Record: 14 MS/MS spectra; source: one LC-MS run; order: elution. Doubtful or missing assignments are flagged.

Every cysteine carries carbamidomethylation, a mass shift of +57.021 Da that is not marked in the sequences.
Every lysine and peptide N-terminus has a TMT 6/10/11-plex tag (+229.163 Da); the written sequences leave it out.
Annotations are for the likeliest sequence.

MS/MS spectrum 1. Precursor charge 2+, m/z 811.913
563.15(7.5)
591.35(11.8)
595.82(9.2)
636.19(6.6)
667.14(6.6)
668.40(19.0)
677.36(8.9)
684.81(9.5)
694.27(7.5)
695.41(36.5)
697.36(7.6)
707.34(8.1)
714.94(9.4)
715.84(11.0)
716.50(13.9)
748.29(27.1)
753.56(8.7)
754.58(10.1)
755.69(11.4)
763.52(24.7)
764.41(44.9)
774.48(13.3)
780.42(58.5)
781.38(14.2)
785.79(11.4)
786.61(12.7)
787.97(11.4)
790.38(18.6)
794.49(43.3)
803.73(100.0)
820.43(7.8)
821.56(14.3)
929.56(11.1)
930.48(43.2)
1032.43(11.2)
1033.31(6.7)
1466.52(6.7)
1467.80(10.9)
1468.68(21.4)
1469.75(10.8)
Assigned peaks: nothing assigned
Sequence: unidentified

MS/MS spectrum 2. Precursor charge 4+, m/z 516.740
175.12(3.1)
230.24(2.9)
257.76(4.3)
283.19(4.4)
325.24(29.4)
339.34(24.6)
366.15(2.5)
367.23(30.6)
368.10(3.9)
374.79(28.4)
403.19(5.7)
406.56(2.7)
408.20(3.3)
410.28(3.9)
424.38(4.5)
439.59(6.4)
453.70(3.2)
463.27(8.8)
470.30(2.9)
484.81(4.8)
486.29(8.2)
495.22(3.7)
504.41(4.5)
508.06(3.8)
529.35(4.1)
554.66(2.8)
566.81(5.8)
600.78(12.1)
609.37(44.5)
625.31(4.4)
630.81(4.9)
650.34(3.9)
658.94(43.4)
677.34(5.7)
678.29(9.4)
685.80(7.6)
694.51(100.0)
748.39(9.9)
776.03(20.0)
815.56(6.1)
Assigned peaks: {"694.51": "y_11(2+)", "609.37": "y_9(2+)", "658.94": "y_10(2+)", "367.23": "b_1", "374.79": "b_4(2+)", "339.34": "b_3(2+)", "776.03": "y_12(2+)", "748.39": "b_4", "678.29": "y_5", "486.29": "a_2", "403.19": "y_3", "677.34": "b_3", "424.38": "b_5(2+)", "504.41": "b_6(2+)", "625.31": "b_8(2+)", "257.76": "b_2(2+)", "529.35": "y_8(2+)", "368.10": "b_1 iso1", "408.20": "y_6(2+)", "175.12": "y_1"}
Sequence: HFYAVCNQHCDIDR (99%)

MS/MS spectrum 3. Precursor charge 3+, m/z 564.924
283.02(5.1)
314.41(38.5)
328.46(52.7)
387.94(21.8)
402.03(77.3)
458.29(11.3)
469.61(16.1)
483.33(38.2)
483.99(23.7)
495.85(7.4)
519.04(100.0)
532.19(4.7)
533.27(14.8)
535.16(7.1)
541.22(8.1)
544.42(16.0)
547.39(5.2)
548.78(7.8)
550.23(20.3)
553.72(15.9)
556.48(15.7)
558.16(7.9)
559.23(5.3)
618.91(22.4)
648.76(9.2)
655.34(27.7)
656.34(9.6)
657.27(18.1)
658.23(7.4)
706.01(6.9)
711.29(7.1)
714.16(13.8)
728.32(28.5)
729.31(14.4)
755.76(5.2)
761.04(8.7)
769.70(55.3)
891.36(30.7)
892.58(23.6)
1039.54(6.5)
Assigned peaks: {"519.04": "b_7(2+)", "402.03": "b_5(2+)", "769.70": "b_11(2+)", "328.46": "b_4(2+)", "483.33": "b_6(2+)", "891.36": "y_7", "728.32": "y_6", "655.34": "b_4", "657.27": "y_5", "729.31": "y_6 iso1", "656.34": "b_4 iso1", "648.76": "b_9(2+)", "541.22": "y_4-17", "558.16": "y_4", "658.23": "y_5 iso1", "711.29": "y_6-17"}
Sequence: AGCHFYAVCNQH (99%)

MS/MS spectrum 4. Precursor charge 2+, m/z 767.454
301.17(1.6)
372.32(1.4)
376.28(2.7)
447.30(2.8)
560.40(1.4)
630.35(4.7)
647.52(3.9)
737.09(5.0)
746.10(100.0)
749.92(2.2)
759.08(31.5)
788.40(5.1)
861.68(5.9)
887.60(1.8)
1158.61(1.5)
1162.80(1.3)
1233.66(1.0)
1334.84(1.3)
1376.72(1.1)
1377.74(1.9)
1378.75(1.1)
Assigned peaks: {"861.68": "y_6", "788.40": "b_6", "630.35": "y_4-17", "647.52": "y_4", "447.30": "y_2", "376.28": "y_1", "301.17": "b_1", "1158.61": "b_10", "560.40": "y_3", "372.32": "b_2"}
Sequence: AAGSR[Deamidated]DVSLAK (90%)

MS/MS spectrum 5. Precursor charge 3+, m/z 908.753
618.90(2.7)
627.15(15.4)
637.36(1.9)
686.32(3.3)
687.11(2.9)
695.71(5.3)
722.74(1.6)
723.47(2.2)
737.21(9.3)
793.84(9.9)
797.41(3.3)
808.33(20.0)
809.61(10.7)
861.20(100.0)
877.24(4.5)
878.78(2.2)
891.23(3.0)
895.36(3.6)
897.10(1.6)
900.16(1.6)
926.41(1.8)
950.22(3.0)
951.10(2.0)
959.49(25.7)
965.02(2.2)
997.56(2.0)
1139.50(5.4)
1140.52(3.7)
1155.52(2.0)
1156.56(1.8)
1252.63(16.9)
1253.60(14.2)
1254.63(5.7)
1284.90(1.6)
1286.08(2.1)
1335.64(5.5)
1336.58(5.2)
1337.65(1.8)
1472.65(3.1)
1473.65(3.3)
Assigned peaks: {"808.33": "b_5", "1252.63": "y_9", "627.15": "y_9(2+)", "1253.60": "y_9 iso1", "793.84": "y_12(2+)", "737.21": "b_11(2+)", "1335.64": "b_10", "1139.50": "b_8", "1336.58": "b_10 iso1", "1140.52": "b_8 iso1", "895.36": "b_6", "797.41": "y_4", "1473.65": "b_11 iso1", "686.32": "y_10-18(2+)", "1472.65": "b_11", "1155.52": "y_8", "637.36": "y_3", "1156.56": "y_8 iso1", "926.41": "y_5"}
Sequence: SCESN[Deamidated]SPFPVHPGTAECCTK (90%)

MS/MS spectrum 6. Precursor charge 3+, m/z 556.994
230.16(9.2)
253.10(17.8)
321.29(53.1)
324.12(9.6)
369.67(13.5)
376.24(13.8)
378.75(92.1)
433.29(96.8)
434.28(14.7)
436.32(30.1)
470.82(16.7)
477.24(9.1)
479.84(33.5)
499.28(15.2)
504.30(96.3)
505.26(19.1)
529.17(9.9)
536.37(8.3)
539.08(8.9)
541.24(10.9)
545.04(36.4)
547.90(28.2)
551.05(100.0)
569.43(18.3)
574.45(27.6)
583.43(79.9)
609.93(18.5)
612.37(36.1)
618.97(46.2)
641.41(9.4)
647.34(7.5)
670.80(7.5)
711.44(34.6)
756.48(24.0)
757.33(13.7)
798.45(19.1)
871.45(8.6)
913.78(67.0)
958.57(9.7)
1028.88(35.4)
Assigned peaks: {"551.05": "parent-18(3+)", "433.29": "y_2", "504.30": "y_3", "378.75": "y_5(2+)", "583.43": "b_9(2+)", "321.29": "y_4(2+)", "618.97": "b_10(2+)", "612.37": "b_4", "711.44": "b_5", "479.84": "y_7(2+)", "436.32": "y_6(2+)", "574.45": "b_9-18(2+)", "756.48": "y_5", "505.26": "y_3 iso1", "798.45": "b_6", "609.93": "b_10-18(2+)", "470.82": "y_7-18(2+)", "499.28": "b_3", "434.28": "y_2 iso1", "376.24": "y_1", "757.33": "y_5 iso1", "529.17": "y_8(2+)", "958.57": "y_7", "641.41": "y_4", "871.45": "y_6", "647.34": "b_11(2+)", "670.80": "y_11(2+)"}
Sequence: VAVIVSN[Deamidated]DHAGK (99%)

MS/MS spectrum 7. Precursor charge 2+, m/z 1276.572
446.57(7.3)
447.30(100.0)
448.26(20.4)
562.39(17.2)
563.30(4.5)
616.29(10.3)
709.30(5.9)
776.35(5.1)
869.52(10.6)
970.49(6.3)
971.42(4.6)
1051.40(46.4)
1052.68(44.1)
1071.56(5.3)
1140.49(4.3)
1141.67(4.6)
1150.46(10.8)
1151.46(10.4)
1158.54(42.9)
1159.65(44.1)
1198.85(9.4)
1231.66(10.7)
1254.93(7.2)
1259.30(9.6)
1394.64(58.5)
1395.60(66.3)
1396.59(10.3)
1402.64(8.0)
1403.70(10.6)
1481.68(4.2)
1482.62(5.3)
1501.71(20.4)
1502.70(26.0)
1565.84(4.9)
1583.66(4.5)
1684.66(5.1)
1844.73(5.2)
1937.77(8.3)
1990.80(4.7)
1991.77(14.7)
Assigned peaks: {"447.30": "y_2", "1394.64": "b_10", "1051.40": "b_7", "1158.54": "y_8", "1501.71": "y_11", "448.26": "y_2 iso1", "562.39": "y_3", "1150.46": "b_8", "869.52": "y_5", "616.29": "b_4", "1402.64": "y_10", "970.49": "y_6", "709.30": "y_4", "1071.56": "y_7", "776.35": "b_5", "1990.80": "b_15", "1141.67": "y_8-17", "971.42": "y_6 iso1", "563.30": "y_3 iso1", "1140.49": "y_8-18", "1481.68": "b_11"}
Sequence: SLGECCDVEDSTTCFN[Deamidated]AK (95%)

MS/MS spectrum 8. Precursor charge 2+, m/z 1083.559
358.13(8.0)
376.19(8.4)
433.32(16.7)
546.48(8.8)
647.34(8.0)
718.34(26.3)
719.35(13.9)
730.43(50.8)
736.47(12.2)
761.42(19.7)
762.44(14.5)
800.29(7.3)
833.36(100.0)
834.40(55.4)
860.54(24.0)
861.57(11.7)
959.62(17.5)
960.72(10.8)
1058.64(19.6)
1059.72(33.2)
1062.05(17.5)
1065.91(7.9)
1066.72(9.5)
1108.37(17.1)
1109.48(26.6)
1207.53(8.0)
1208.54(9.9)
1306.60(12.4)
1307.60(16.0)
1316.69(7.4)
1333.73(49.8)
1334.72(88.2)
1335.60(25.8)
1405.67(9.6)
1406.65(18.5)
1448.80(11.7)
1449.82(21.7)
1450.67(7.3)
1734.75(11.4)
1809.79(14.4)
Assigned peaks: {"833.36": "b_6", "834.40": "b_6 iso1", "1333.73": "y_10", "718.34": "b_5", "860.54": "y_6", "761.42": "y_5", "1058.64": "y_8", "959.62": "y_7", "1108.37": "b_8", "433.32": "y_2", "719.35": "b_5 iso1", "1306.60": "b_10", "1448.80": "y_11", "960.72": "y_7 iso1", "1405.67": "b_11", "546.48": "y_3", "376.19": "y_1", "358.13": "b_1", "1207.53": "b_9", "647.34": "y_4", "1316.69": "y_10-17"}
Sequence: QSSGEN[Deamidated]CDVVVNTLGK (99%)

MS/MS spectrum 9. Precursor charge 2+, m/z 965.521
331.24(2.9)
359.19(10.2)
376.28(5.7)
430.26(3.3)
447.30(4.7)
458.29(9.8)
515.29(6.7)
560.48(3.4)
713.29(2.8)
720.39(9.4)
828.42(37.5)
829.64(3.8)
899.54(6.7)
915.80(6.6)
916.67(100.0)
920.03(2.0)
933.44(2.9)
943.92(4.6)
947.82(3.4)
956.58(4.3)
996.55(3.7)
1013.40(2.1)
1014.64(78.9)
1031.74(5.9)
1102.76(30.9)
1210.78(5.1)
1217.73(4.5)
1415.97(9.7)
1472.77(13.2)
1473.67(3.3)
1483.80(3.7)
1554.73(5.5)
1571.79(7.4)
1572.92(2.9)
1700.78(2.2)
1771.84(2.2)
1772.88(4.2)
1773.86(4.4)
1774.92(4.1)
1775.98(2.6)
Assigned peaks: {"916.67": "y_6", "1014.64": "b_8", "828.42": "b_6", "1102.76": "y_8", "1472.77": "y_12", "359.19": "b_1", "458.29": "b_2", "1415.97": "y_11", "720.39": "y_4", "1571.79": "y_13", "515.29": "b_3", "376.28": "y_1", "1554.73": "b_13", "1210.78": "b_10", "447.30": "y_2", "1217.73": "y_9", "956.58": "parent-18(2+)", "996.55": "b_8-18", "1483.80": "b_12", "560.48": "y_3", "1473.67": "y_12 iso1", "331.24": "a_1", "1572.92": "y_13 iso1", "713.29": "b_5"}
Sequence: EVGPTN[Deamidated]ADPVCLAK (99%)

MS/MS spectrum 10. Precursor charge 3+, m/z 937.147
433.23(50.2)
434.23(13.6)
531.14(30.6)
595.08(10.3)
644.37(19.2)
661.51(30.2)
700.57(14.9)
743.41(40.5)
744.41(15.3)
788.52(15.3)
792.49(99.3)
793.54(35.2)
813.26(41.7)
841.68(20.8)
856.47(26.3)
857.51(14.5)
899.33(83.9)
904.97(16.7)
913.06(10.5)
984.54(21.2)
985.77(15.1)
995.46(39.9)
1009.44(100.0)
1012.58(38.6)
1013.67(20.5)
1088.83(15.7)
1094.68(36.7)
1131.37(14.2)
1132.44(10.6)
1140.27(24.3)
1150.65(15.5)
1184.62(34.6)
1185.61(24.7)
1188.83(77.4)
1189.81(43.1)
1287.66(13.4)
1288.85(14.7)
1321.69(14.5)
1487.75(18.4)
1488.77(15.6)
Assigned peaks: {"1009.44": "b_17(2+)", "792.49": "y_5", "899.33": "b_15(2+)", "1188.83": "b_20(2+)", "433.23": "y_2", "813.26": "b_13(2+)", "743.41": "b_5", "995.46": "y_7-17", "1012.58": "y_7", "793.54": "y_5 iso1", "1184.62": "y_9", "531.14": "b_3", "661.51": "y_10(2+)", "856.47": "b_6", "1185.61": "y_9 iso1", "984.54": "b_7", "841.68": "b_14(2+)", "1013.67": "y_7 iso1", "644.37": "b_4", "1487.75": "b_12", "1488.77": "b_12 iso1", "857.51": "b_6 iso1", "1321.69": "y_10", "1131.37": "b_19(2+) or y_19-17(2+)", "434.23": "y_2 iso1", "1287.66": "b_10", "913.06": "y_15(2+)"}
Sequence: DADIVIQFGVAEHGDGYPFDGK as its M+1 isotope (95%)

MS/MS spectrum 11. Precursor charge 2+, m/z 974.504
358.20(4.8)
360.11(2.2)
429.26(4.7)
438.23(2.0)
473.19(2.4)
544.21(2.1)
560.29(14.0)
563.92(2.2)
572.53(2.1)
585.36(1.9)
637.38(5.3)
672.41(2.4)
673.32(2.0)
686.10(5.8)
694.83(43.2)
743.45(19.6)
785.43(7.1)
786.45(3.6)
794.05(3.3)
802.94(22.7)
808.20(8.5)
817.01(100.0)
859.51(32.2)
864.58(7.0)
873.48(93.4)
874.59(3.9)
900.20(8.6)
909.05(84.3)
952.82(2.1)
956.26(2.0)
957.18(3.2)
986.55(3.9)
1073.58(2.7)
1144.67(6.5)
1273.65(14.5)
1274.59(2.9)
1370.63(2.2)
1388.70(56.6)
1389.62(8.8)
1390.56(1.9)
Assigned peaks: {"817.01": "b_13(2+)", "873.48": "b_14(2+)", "909.05": "b_15(2+)", "1388.70": "b_11", "694.83": "b_11(2+)", "743.45": "b_12(2+)", "1273.65": "b_10", "560.29": "y_5", "1389.62": "b_11 iso1", "900.20": "b_15-18(2+)", "785.43": "b_5", "1144.67": "b_9", "637.38": "b_10(2+)", "986.55": "b_7", "1274.59": "b_10 iso1", "1073.58": "b_8", "672.41": "b_4", "1370.63": "b_11-18", "438.23": "b_2", "585.36": "b_3"}
Sequence: AHFSISNSAEDPFIAI (99%)

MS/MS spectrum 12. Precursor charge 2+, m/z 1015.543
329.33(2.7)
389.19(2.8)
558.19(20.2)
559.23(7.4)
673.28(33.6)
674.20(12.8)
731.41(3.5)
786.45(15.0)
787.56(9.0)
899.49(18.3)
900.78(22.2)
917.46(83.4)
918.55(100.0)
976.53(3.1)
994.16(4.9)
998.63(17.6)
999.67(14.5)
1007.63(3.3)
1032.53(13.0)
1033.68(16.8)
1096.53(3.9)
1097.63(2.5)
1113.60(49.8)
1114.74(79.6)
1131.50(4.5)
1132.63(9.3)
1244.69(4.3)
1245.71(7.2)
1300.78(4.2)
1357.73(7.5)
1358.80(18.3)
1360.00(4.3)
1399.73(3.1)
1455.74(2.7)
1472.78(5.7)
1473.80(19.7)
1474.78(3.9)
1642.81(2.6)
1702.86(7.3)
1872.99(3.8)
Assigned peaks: {"917.46": "y_7", "1113.60": "b_8", "673.28": "b_4", "558.19": "b_3", "899.49": "b_6", "998.63": "b_7", "786.45": "b_5", "1032.53": "y_8", "674.20": "b_4 iso1", "787.56": "b_5 iso1", "1357.73": "y_11", "559.23": "b_3 iso1", "1472.78": "y_12", "1131.50": "y_9", "1244.69": "y_10", "1096.53": "b_8-17", "731.41": "y_6", "389.19": "y_3", "329.33": "b_1", "1455.74": "y_12-17", "1097.63": "b_8-17 iso1"}
Sequence: VNDDIIVN[Deamidated]WVNETLR (99%)

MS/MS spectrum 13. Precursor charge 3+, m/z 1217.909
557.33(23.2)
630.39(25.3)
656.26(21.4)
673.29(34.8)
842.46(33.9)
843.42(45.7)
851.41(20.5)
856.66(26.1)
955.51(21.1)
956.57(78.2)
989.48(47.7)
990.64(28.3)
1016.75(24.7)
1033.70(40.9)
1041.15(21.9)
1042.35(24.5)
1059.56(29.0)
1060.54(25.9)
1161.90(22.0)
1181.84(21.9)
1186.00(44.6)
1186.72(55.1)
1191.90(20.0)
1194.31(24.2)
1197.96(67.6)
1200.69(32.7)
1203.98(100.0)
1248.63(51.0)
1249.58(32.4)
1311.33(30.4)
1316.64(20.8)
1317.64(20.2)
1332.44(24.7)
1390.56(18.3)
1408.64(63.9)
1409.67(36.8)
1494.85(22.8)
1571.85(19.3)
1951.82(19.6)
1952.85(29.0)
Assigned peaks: {"1408.64": "b_11", "1248.63": "b_10", "989.48": "b_7", "1409.67": "b_11 iso1", "673.29": "y_5", "1249.58": "b_10 iso1", "1059.56": "y_9", "1952.85": "b_16 iso1", "990.64": "b_7 iso1", "630.39": "a_4", "1332.44": "y_25(2+)", "557.33": "b_3", "656.26": "y_5-17", "1316.64": "y_12", "851.41": "y_16(2+)", "1317.64": "y_12 iso1", "1951.82": "b_16", "1390.56": "b_11-18"}
Sequence: EVVTSEDGSDCPEAMDLGTLSGIGTLDGFR[Deamidated]HR (35%)

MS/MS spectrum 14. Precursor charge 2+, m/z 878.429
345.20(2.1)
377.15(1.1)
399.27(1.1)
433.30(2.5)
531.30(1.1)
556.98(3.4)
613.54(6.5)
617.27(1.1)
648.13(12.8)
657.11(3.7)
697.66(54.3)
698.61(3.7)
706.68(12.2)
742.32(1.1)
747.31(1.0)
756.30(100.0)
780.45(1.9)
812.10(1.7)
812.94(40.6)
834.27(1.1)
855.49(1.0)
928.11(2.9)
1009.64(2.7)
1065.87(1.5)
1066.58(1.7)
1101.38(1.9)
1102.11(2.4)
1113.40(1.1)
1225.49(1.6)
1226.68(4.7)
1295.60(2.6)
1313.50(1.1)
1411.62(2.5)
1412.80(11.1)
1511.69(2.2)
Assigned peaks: {"1295.60": "b_9-17", "1411.62": "b_10", "345.20": "y_3", "1225.49": "b_8", "531.30": "y_5"}
Sequence: M[Oxidation]PCAEDYLSVVLN (85%)

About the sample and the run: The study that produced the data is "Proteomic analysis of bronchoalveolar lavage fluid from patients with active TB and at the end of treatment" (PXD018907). The biological material was derived from Homo sapiens. Sample conditions: material: bronchoalveolar lavage fluid supernatant; mixed groups: active TB pretreatment and end of treatment in one TMT set; extract: albumin and IgG depleted, C18 StageTip fractionated peptides; fraction: fraction 3. Cleaved with trypsin. How were the spectra acquired? On Orbitrap Fusion Lumos, using CID. Fragment tolerance: 0.5 m/z.